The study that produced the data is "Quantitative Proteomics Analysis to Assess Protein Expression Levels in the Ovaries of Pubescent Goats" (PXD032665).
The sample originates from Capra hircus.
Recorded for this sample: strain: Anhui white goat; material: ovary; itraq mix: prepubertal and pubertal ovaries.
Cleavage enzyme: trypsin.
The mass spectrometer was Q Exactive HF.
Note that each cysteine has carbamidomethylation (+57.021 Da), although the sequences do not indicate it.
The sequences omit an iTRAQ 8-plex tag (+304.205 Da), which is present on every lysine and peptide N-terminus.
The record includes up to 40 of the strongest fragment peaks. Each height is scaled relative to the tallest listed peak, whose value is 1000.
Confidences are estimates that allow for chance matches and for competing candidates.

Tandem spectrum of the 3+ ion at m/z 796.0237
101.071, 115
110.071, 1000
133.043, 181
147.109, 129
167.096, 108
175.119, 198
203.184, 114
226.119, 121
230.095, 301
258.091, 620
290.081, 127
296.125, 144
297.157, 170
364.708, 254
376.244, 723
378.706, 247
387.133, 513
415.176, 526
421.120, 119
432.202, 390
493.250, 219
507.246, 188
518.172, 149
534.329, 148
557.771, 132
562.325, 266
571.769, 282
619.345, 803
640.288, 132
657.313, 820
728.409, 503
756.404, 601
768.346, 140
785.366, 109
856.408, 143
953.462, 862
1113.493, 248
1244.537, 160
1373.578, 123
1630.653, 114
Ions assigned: y1 at 175.119, y3 at 432.202, y5 at 657.313, y6 at 785.366, y7 at 856.408, y8 at 953.462, y9 at 1113.493, y10 at 1244.537, y11 at 1373.578, y13 at 1630.653, b1 at 376.244, b2 at 562.325, b3 at 619.345, b4 at 756.404, b4++ at 378.706, b6++ at 507.246, b7++ at 571.769, y3-NH3 at 415.176, y5-NH3 at 640.288, y6-NH3 at 768.346, a2 at 534.329, a4 at 728.409, internal-QP at 226.119, internal-PC-CO at 230.095, internal-PC at 258.091, internal-CE at 290.081, internal-PAQ at 297.157, internal-PCE at 387.133, internal-CEM at 421.120, internal-PCEM at 518.172, imm. Q at 101.071, imm. H at 110.071, imm. C(cam) at 133.043
Rank 1: AWGHPCEMCPAQPQPCR (confidence 99%)
Mods: only the fixed ones
Elemental formula: C93[13C]7H152N31[15N]O28S4
Monoisotopic mass: 2385.0542 Da
Intensity explained: 91%
Cleavages seen: 13 of 16